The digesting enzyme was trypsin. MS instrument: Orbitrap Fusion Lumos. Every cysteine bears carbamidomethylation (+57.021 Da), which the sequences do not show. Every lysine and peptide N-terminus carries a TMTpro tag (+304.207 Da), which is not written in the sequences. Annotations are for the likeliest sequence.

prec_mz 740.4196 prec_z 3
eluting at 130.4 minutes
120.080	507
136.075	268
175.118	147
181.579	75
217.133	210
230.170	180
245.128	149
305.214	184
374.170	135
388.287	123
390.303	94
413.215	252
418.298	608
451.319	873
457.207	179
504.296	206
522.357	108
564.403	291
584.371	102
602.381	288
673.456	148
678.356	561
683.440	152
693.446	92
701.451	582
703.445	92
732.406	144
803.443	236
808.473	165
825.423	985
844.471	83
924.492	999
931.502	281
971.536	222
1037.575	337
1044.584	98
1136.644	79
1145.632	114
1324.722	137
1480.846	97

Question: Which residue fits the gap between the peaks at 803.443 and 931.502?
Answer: The separation is 128.059, consistent with glutamine (Q) at residue mass 128.059.

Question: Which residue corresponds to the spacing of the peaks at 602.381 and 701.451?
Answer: That is a gap of 99.070, so it matches valine (V) (residue mass 99.068).

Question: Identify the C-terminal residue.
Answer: Arginine, symbol R.

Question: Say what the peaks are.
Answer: 175.118 (y1 +R), 504.296 (y4 +VVM), 732.406 (y6 +LD), 803.443 (y7 +A), 931.502 (y8 +Q), 1044.584 (y9 +I), 1145.632 (y10 +T), 418.298 (b1 +L), 602.381 (b3 +PS), 701.451 (b4 +V), 584.371 (b3-H2O), 683.440 (b4-H2O), 390.303 (a1), 673.456 (a4), 374.170 (internal-PFE), 120.080 (immonium F), 305.214 (cleaved tag)

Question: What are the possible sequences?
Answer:
1. LPSVPFETIQALDVVMR, very strong

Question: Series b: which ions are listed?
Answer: b1, b3 and b4.

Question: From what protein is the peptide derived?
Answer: Protein argonaute-2 (Ago2, Q8CJG0), residues 152 to 168.